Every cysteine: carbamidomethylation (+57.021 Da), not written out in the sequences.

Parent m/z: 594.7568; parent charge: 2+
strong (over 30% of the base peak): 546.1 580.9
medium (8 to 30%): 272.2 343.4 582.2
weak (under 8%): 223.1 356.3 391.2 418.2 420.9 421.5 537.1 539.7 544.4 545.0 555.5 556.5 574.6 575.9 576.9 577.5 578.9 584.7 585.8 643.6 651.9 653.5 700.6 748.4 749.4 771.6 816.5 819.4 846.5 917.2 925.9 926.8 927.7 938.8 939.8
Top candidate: SYS[Phospho]AGSNVAPR - medium, 70%; S[Phospho]YSAGSNVAPR - very low, 30%
The peaks do not settle the modification site.
Precursor neutral mass: 1187.499 Da
Annotated peaks for the first candidate:
223.1: a2
272.2: y2
343.4: y3
391.2: b4-H3PO4
418.2: b3
546.1: precursor-H3PO4^2
556.5: y5
643.6: y6
700.6: y7
748.4: b8-H3PO4
749.4: b8-H3PO4 13C
771.6: y8
819.4: b9-H3PO4
846.5: b8

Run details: The biological source of the sample is Arabidopsis thaliana. Sample conditions: strain: Columbia-0; genotype: wild type; time: 10 d growth, 5 min treatment; medium: modified Murashige and Skoog liquid medium with 1% sucrose; extract: soluble fraction, phosphopeptides enriched by TiO2; fraction: SCX fraction 5. Instrument used: LTQ Orbitrap. MS2 resolution: low (0.5 m/z tolerance).